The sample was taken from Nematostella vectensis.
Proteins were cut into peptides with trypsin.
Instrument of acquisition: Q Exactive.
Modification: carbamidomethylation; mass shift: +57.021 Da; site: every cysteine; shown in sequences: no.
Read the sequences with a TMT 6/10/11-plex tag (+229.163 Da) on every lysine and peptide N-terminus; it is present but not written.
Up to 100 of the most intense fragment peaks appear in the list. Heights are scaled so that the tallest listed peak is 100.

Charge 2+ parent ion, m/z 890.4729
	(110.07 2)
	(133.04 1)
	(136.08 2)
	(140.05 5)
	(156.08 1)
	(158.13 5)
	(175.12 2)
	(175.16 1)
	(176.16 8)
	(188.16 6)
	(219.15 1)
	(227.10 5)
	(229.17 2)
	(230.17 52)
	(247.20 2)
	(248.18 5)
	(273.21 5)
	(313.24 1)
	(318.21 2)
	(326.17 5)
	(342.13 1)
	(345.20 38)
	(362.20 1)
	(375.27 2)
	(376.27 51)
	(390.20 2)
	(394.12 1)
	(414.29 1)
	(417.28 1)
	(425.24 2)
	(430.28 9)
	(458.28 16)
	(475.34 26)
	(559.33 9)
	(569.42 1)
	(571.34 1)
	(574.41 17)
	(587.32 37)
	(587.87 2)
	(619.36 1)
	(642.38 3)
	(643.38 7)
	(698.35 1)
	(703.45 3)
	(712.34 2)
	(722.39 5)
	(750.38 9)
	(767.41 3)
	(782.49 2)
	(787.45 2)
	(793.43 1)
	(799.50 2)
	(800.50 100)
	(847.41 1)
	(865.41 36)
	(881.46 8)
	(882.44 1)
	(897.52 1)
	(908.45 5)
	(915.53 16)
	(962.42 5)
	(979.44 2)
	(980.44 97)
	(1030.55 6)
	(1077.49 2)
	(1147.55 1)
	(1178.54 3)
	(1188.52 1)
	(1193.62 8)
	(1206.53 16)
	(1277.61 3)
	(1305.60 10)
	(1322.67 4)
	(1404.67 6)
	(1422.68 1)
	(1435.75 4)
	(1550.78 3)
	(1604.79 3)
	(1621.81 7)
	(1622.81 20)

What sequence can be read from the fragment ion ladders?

Precursor m/z 890.4729 at 2+ works out to 1778.931 Da neutral mass.

y series, read from the C-terminus, starting from water plus a proton (19.018):
y1 376.27: +357.25 = K(+229.16)
y2 475.34: +99.07 = V
y3 574.41: +99.07 = V
y4 703.45: +129.04 = E
y5 800.50: +97.05 = P
y6 915.53: +115.03 = D
y7 1030.55: +115.02 = D
y8 1193.62: +163.07 = Y
y9 1322.67: +129.05 = E
y10 1435.75: +113.08 = L/I
Last y -> MH+ (whole peptide): 344.19 = D with the terminal +229.16

The b ions, taken from the N-terminus, build up from a proton (1.007):
b1 345.20: +344.19 = D with the terminal +229.16
b2 458.28: +113.08 = L/I
b3 587.32: +129.04 = E
b4 750.38: +163.06 = Y
b5 865.41: +115.03 = D
b6 980.44: +115.03 = D
b7 1077.49: +97.05 = P
b8 1206.53: +129.04 = E
b9 1305.60: +99.07 = V
b10 1404.67: +99.07 = V
Difference between MH+ less water and the last b ion: 357.26 = K(+229.16)

Matched to DLEYDDPEVVK, 1778.934 Da calc. These steps cannot tell L from I.

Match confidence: 99%
Peaks accounted for:
| m/z | ion |
|---|---|
| 136.08 | imm. Y |
| 227.10 | internal-PE |
| 230.17 | tag ion |
| 326.17 | internal-PEV |
| 342.13 | internal-DPE |
| 345.20 | b1 |
| 376.27 | y1 |
| 394.12 | internal-YDD |
| 425.24 | internal-PEVV |
| 430.28 | a2 |
| 458.28 | b2 |
| 475.34 | y2 |
| 559.33 | a3 |
| 574.41 | y3 |
| 587.32 | b3 |
| 703.45 | y4 |
| 722.39 | a4 |
| 750.38 | b4 |
| 782.49 | y5-H2O |
| 800.50 | y5 |
| 847.41 | b5-H2O |
| 865.41 | b5 |
| 881.46 | precursor-H2O++ |
| 897.52 | y6-H2O |
| 915.53 | y6 |
| 962.42 | b6-H2O |
| 980.44 | b6 |
| 1030.55 | y7 |
| 1077.49 | b7 |
| 1178.54 | a8 |
| 1188.52 | b8-H2O |
| 1193.62 | y8 |
| 1206.53 | b8 |
| 1277.61 | a9 |
| 1305.60 | b9 |
| 1322.67 | y9 |
| 1404.67 | b10 |
| 1435.75 | y10 |